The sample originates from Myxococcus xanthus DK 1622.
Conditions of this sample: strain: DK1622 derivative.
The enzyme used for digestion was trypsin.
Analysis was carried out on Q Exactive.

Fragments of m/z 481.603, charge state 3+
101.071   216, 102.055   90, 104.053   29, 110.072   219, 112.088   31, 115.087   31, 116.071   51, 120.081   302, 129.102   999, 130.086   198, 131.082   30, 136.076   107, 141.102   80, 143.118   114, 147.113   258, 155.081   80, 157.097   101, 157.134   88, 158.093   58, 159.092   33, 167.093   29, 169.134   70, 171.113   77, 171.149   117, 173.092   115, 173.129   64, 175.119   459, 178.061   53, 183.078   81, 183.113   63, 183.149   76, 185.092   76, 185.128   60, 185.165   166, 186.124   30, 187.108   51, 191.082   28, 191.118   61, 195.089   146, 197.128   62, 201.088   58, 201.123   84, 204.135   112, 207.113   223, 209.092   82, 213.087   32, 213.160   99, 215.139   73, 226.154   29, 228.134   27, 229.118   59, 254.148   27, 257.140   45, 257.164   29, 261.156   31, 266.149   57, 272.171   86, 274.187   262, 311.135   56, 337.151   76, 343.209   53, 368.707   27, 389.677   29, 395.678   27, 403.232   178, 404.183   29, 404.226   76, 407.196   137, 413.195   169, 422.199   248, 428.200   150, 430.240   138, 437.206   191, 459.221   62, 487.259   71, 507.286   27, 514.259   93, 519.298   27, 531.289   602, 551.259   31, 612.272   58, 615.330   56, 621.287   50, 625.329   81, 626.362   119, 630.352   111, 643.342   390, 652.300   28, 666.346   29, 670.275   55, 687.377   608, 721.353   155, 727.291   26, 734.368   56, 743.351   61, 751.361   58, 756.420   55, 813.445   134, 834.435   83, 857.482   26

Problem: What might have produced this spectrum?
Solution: KAVESAGIGVQEVR 99%

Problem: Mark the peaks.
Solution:
y1: 175.119
y2: 274.187
y3: 403.232
y4: 531.289
y4++: 266.149
y5: 630.352
y6: 687.377
y8: 857.482
b7: 643.342
b8: 756.420
b9: 813.445
y1-NH3: 158.093
y2-NH3: 257.164
y4-NH3: 514.259
y4-H2O++: 257.140
b2-NH3: 183.113
b3-H2O++: 141.102
b7-H2O: 625.329
int GIG: 228.134
imm Q: 101.071
imm E: 102.055
imm R-NH3: 112.088

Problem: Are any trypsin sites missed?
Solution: 1 altogether: after K1.

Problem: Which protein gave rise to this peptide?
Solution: Protein-export membrane protein SecF (secF, Q1D3B7), residues 144 to 157.

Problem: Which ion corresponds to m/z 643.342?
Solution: The annotation at m/z 643.342 is b7, which stands for the first 7 residues (KAVESAG), charge 1+.